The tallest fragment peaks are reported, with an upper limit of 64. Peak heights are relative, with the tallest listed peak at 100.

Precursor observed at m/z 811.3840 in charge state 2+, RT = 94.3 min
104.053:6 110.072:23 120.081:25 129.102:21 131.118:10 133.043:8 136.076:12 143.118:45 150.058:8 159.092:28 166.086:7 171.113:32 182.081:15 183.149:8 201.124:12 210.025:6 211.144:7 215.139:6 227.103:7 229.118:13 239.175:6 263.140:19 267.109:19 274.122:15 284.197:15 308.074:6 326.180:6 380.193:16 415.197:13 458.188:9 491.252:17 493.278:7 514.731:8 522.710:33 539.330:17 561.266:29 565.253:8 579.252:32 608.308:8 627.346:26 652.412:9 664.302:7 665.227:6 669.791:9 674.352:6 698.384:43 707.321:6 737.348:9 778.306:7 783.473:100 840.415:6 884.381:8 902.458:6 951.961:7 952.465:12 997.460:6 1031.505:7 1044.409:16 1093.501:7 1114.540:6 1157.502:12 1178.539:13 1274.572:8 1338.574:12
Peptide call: GIIC[+57.0215]M[+15.9949]EDLIHEIY
Match confidence: 99%
Modified residues: carbamidomethylation on C4 and oxidation on M5; Molecular formula: C71H112N16O23S2; Calculated mass: 1620.7528 Da; Precursor error: +0.4 ppm; Matched intensity: 30%; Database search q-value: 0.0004; From protein: Large ribosomal subunit protein uL30 (RPL7, P18124); Location: 183-195; Organism: Homo sapiens; Order not shown by the fragments: G1-I2, D7-L8, H10-E11
Interpreted peaks: a2 143.118, b2 171.113, y4 561.266, H immonium 110.072, IHE internal 380.193, y1 182.081, b3 284.197, y9 1178.539, Y immonium 136.076, y10 1338.574, y10++ 669.791, y10-CH4SO 1274.572, C(cam) immonium 133.043, y8 1031.505, LIHE internal 493.278, b11++ 664.302, y5 674.352, M immonium 104.053, y9-CH4SO 1114.540, y7 902.458

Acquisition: organism=Homo sapiens. The peptides come from proteins digested with chymotrypsin. Instrument used: Q Exactive Plus. Fragmentation used: HCD.